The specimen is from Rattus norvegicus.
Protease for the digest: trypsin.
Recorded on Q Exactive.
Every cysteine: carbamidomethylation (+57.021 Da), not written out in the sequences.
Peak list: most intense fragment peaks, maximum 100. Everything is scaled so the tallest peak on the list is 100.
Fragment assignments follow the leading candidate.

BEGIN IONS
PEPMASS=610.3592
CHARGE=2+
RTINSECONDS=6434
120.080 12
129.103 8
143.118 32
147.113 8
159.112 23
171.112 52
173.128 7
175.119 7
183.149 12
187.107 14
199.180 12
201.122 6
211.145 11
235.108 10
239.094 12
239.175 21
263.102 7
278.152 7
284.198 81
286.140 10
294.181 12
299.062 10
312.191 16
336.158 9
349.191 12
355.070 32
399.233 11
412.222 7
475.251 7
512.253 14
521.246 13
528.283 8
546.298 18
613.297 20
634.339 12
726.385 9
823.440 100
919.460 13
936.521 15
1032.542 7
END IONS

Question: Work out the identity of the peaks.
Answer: 129.103 [y1-H2O+] | 143.118 [a2+] | 147.113 [y1+] | 171.112 [b2+] | 183.149 [int. LP-CO] | 211.145 [int. LP] | 235.108 [int. YA] | 278.152 [y2+] | 284.198 [b3+] | 294.181 [int. PLT-H2O] | 312.191 [int. PLT] | 336.158 [int. TYA] | 349.191 [y3+] | 412.222 [y7++] | 475.251 [int. PLTY] | 512.253 [y4+] | 613.297 [y5+] | 726.385 [y6+] | 823.440 [y7+] | 936.521 [y8+]

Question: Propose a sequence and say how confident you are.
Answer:
- GLLLPLTYAMK 0.99